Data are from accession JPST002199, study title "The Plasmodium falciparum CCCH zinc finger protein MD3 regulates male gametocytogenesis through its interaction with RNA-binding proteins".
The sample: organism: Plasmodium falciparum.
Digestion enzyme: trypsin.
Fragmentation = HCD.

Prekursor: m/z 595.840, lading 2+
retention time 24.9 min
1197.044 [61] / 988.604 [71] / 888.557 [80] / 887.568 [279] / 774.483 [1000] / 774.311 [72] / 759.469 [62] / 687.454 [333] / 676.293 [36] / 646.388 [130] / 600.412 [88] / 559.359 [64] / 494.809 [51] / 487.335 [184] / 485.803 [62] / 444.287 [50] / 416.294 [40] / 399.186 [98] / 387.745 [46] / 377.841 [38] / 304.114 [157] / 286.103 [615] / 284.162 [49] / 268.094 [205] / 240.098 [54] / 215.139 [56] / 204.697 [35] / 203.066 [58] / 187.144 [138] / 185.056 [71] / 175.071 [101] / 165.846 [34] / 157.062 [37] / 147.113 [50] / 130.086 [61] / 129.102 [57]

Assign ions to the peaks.
y1 +K = 147.11, y3 +IR = 416.29, y4 +A = 487.34, y5 +I = 600.41, y6 +S = 687.45, y7 +S = 774.48, y7^2 = 387.75, y8 +L = 887.57, y8^2 = 444.29, y9 +T = 988.60, y9^2 = 494.81, b2 +DS = 203.07, b3 +T = 304.11, y1-H2O = 129.10, y1-NH3 = 130.09, y9-H2O^2 = 485.80, b2-H2O = 185.06, b3-H2O = 286.10, b4-H2O = 399.19, a2 = 175.07, internal TL-CO = 187.14, internal TL = 215.14

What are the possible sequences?
DSTLSSIAIRK (almost certain)